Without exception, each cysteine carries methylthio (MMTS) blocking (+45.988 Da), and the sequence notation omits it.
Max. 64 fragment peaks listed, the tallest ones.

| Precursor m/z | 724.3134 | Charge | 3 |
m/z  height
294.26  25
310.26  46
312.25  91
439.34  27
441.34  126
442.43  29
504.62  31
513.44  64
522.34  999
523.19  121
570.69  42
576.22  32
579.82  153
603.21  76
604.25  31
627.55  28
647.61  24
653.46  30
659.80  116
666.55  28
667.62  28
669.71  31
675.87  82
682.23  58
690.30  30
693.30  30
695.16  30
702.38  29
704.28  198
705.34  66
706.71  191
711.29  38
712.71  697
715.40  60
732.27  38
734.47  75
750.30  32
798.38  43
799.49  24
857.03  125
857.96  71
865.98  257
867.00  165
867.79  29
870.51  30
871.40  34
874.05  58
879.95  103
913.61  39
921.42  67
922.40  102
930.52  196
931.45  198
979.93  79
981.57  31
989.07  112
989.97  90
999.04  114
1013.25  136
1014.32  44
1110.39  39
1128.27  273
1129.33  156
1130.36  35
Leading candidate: GHDEHKGHDDHRGHDEHR
Confidence in the match: firm, 99%
Other contenders: none close
Formula: C86H123N37O31 | Theoretical neutral mass: 2169.9186 Da | Precursor error: -0.1 ppm | Matched intensity: 57% | Backbone bonds with an ion: 11 of 17 | Precursor neutral mass: 2169.918 Da
Peaks accounted for:
- y2, 312.25
- y3, 441.34
- y5, 693.30
- y6, 750.30
- y8²⁺, 522.34
- y9²⁺, 579.82
- y12²⁺, 734.47
- y13²⁺, 798.38
- y15²⁺, 931.45
- y16²⁺, 989.07
- y16³⁺, 659.80
- b3, 310.26
- b5, 576.22
- b6, 704.28
- b9, 1013.25
- b10, 1128.27
- b12²⁺, 711.29
- b15²⁺, 865.98
- b16²⁺, 930.52
- b17²⁺, 999.04
- y6-H2O, 732.27
- b15-H2O²⁺, 857.03
- y3 13C, 442.43
- b6 13C, 705.34
- b9 13C, 1014.32
- b10 13C, 1129.33

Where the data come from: Source species: Bemisia tabaci. Sample conditions: material: whole adult insects; medium: cotton seedlings. Protease used: trypsin. Acquisition was done on LTQ Orbitrap Velos. Fragment masses are of low resolution, good to about 0.5 m/z.